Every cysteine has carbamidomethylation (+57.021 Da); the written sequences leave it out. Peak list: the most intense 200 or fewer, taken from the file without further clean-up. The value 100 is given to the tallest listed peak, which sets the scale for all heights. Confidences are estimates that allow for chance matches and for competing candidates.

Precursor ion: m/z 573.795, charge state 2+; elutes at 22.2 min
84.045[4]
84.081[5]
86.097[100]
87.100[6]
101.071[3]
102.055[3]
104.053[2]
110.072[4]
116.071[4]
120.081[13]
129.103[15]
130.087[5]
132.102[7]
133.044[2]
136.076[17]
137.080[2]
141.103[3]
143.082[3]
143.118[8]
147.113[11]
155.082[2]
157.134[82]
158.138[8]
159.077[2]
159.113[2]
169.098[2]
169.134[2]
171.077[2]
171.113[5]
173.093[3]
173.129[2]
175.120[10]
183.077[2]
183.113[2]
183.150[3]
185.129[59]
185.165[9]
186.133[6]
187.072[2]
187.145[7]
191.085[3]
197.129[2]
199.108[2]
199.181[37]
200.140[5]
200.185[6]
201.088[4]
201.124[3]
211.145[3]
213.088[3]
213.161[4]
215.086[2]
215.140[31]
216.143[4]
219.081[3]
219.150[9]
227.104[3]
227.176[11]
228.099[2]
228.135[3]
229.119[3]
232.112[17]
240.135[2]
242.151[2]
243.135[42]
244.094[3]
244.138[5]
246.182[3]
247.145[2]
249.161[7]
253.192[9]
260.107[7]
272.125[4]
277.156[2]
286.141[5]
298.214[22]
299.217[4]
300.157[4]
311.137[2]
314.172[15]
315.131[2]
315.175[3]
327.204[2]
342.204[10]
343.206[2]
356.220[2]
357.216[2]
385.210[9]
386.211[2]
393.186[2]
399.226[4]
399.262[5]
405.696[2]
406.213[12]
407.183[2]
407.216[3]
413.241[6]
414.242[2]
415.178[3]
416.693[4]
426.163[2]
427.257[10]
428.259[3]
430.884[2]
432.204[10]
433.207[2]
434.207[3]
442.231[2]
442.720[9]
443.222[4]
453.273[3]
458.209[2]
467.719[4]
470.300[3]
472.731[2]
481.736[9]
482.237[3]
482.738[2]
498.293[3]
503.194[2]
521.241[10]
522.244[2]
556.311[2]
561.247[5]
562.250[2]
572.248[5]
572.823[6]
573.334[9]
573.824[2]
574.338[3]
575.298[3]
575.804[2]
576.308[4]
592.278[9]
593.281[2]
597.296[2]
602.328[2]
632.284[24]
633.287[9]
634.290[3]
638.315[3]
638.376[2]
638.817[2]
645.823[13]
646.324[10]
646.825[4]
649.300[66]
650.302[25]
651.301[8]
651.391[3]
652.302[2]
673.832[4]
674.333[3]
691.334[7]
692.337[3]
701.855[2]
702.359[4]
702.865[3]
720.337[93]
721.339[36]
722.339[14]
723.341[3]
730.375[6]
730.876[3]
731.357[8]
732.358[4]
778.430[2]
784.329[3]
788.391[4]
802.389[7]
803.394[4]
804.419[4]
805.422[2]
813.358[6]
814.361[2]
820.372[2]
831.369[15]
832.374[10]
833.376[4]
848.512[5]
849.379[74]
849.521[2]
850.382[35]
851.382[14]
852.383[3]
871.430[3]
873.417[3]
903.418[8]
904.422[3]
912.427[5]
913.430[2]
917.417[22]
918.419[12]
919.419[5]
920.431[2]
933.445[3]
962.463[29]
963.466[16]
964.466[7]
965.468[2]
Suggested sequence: ALIEAGADCVK [confident, 99%]
Modified residues: only the fixed ones
Elemental formula: C48H83N13O17S
Matched intensity: 65%
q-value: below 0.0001
Neutral mass: 1145.575 Da
Residues whose order the peaks leave open: A1-L2
Matched peaks: 86.10 -> imm. L/I | 720.34 -> y7 | 157.13 -> a2 | 849.38 -> y8 | 649.30 -> y6 | 185.13 -> b2 | 243.14 -> int(IE) | 199.18 -> int(LI-CO) | 721.34 -> y7 isotope | 850.38 -> y8 isotope | 215.14 -> int(IE-CO) | 962.46 -> y9 | 650.30 -> y6 isotope | 298.21 -> b3 | 232.11 -> int(CV-CO) | 963.47 -> y9 isotope | 129.10 -> y1-H2O | 314.17 -> int(IEA) | 831.37 -> y8-H2O | 722.34 -> y7 2nd isotope | 851.38 -> y8 2nd isotope | 406.21 -> y3 | 227.18 -> int(LI) | 147.11 -> y1 | 427.26 -> b4 | 832.37 -> y8-H2O isotope | 521.24 -> y4 | 481.74 -> y9 2+ | 592.28 -> y5 | 651.30 -> y6 2nd isotope | 158.14 -> a2 isotope | 964.47 -> y9 2nd isotope | 260.11 -> int(CV) | 186.13 -> b2 isotope | 200.19 -> int(LI-CO) isotope | 87.10 -> imm. L/I isotope | 244.14 -> int(IE) isotope | 84.08 -> imm. K-NH3 | 130.09 -> y1-NH3 | 399.26 -> a4 | 833.38 -> y8-H2O 2nd isotope | 299.22 -> b3 isotope | 84.05 -> imm. E-H2O | 216.14 -> int(IE-CO) isotope | 201.09 -> int(EA) | 102.06 -> imm. E | 482.24 -> y9 2+ isotope | 470.30 -> a5 | 246.18 -> y2 | 852.38 -> y8 3rd isotope | 723.34 -> y7 3rd isotope | 407.22 -> y3 isotope | 428.26 -> b4 isotope | 173.09 -> int(EA-CO) | 498.29 -> b5 | 315.18 -> int(IEA) isotope | 244.09 -> int(GAD) | 593.28 -> y5 isotope | 482.74 -> y9 2+ 2nd isotope | 356.22 -> int(LIE) | 315.13 -> int(AGAD) | 522.24 -> y4 isotope | 183.08 -> int(EA-H2O) | 133.04 -> imm. C(cam) | 652.30 -> y6 3rd isotope | 159.08 -> int(AD-CO) | 187.07 -> int(AD) | 965.47 -> y9 3rd isotope | 472.73 -> y9-H2O 2+

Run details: Proteomic stable isotope probing was used to identify active members of mouse cecal microbiota that assimilate carbon from glucose. Cecal microbiota were incubated anaerobically in deoxygenated M9 medium with 100% U-13C glucose, and proteins were analysed by metaproteomics to measure 13C incorporation. Sample conditions: organism: mouse cecal microbiota; treatment: 100% U-13C glucose labelling; medium: deoxygenated M9 medium with 0.3 g/L sodium thioglycolate; setting: anaerobic incubation. Protein digestion was performed with trypsin. Instrument used: Orbitrap Fusion Lumos. Fragmentation used: HCD.